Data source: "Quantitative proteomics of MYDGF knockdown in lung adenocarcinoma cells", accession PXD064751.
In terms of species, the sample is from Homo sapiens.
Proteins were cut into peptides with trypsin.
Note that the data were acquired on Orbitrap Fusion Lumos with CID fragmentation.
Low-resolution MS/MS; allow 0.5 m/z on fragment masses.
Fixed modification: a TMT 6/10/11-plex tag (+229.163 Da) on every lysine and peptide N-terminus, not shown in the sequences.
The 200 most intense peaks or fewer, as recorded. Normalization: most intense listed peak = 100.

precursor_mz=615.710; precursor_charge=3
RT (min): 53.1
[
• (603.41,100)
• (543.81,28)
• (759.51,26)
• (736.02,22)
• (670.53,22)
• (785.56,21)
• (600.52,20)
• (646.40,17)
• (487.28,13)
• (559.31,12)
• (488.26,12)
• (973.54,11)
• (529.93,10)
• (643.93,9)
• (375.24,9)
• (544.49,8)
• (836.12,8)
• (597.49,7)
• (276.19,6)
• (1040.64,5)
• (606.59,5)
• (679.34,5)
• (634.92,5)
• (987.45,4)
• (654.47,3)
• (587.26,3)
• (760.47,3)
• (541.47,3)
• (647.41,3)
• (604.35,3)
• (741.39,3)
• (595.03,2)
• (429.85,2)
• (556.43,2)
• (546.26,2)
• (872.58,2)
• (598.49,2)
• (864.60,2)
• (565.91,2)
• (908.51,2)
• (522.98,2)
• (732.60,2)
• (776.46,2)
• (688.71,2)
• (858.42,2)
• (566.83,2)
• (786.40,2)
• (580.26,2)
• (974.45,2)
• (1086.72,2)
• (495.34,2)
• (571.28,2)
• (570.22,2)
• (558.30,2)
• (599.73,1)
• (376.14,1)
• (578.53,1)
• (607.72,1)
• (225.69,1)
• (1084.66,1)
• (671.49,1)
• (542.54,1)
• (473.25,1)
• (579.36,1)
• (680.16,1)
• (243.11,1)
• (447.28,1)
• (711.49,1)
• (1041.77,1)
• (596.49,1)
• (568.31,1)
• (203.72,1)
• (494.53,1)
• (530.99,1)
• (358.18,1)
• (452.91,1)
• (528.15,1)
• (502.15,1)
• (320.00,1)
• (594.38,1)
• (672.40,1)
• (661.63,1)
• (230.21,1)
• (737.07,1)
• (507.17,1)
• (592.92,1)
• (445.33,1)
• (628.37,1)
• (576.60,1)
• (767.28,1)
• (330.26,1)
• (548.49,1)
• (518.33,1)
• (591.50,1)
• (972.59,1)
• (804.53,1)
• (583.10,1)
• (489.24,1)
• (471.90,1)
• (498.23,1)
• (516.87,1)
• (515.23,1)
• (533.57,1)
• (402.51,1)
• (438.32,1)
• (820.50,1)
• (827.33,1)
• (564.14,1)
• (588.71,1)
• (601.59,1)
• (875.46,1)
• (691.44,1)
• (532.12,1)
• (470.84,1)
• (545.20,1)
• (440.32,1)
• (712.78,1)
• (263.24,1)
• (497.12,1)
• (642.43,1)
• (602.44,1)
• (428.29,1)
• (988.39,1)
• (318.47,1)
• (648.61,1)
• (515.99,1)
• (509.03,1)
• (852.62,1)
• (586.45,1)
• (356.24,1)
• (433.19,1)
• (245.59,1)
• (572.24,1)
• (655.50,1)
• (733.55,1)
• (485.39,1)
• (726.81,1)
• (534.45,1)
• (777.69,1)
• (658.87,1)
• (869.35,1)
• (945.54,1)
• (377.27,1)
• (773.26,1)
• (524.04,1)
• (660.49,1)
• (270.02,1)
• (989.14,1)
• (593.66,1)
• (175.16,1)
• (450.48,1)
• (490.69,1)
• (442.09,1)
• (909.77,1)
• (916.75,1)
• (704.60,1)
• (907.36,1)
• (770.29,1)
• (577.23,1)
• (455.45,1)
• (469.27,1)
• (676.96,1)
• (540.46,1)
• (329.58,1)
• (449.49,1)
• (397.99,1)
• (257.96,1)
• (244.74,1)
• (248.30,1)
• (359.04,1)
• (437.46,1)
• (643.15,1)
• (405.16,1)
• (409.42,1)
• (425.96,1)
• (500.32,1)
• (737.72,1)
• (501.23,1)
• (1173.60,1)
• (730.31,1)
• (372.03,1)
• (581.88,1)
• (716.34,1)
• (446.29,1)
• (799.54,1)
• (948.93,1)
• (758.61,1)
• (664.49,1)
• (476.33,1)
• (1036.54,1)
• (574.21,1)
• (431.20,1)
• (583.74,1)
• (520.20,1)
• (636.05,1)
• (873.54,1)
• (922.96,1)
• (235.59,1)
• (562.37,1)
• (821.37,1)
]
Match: VVLLGM[+15.9949]DILSALVTR (confidence 99%)
Backbone bonds with an ion: 11 of 14
Ion assignments:
276.19  y2
375.24  y3
559.31  y5
646.40  y6
759.51  y7
987.45  y9
541.47  b3
654.47  b4
973.54  b7
487.28  b7++
543.81  b8++
600.52  b9++
679.34  b11++
736.02  b12++
785.56  b13++
836.12  b14++
741.39  y7-H2O
634.92  b10-H2O++
670.53  b11-H2O++
643.93  b10++ or y12-H2O++
376.14  y3 M+1
542.54  b3 M+1
647.41  y6 M+1
655.50  b4 M+1
760.47  y7 M+1
974.45  b7 M+1
988.39  y9 M+1